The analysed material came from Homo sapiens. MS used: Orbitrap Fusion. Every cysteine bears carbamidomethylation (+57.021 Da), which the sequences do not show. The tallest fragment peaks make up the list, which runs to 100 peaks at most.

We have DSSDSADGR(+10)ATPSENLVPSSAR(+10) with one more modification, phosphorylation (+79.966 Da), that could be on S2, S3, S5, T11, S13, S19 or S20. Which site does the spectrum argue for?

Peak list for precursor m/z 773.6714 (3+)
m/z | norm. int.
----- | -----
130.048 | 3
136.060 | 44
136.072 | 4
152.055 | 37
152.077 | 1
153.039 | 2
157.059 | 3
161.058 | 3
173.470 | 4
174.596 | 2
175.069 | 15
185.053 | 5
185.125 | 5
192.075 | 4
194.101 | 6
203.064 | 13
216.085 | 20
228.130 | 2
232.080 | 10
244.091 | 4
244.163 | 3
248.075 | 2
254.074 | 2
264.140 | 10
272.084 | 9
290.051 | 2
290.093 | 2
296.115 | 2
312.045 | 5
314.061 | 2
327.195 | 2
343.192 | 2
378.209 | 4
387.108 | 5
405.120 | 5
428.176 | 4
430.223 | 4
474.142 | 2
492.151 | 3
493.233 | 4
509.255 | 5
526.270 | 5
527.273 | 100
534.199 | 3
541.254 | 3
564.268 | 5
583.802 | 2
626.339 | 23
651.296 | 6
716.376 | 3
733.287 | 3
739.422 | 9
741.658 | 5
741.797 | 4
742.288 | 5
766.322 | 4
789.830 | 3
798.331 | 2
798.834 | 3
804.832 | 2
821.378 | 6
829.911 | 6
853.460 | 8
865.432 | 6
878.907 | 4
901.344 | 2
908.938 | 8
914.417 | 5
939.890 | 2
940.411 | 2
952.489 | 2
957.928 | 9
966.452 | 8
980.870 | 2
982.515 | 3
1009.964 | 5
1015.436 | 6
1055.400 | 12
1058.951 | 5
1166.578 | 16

The peptide is DSSDSADGR(+10)AT(ph)PSENLVPSSAR(+10); the site is T11. Looking at y11++ at 583.802 and y11 at 1166.578, the match is with T11, not with S13. Judged by y15++ at 821.378, y16++ at 878.907 and y17++ at 914.417, the fit is to T11 and not to S5. Take y15++ at 821.378, y18++ at 957.928 and y19++ at 1015.436: this evidence fits T11 and not S3.

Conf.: almost certain, 98%
Explained peaks:
y5	527.273
y6	626.339
y11	1166.578
a2	175.069
b2	203.064
b11-H3PO4	1055.400
y5++	264.140
y7	739.422
y18++	957.928
b3-H2O	272.084
y8	853.460
y19-H3PO4++	966.452
y18-H3PO4++	908.938
y19++	1015.436
y16-H3PO4++	829.911
y15++	821.378
y17-H3PO4++	865.432
y20-H3PO4++	1009.964
y1	185.125
b2-H2O	185.053
b4	405.120
y20++	1058.951
b4-H2O	387.108
y5-H2O	509.255
b15-H3PO4++ iso1	742.288
y17++	914.417
y10-H2O++	526.270
int(EN)	244.091
y4	430.223
y16++	878.907
int(PSEN)	428.176
b15-H3PO4++	741.797
int(PSENL)	541.254
b16-H3PO4++ iso1	798.834
y9	982.515
b5	492.151
b19-H3PO4++	939.890
b9	901.344
int(NL)	228.130
y3	343.192
b3	290.093
b16-H3PO4++	798.331
y11++	583.802
b5-H2O	474.142
int(NLV)	327.195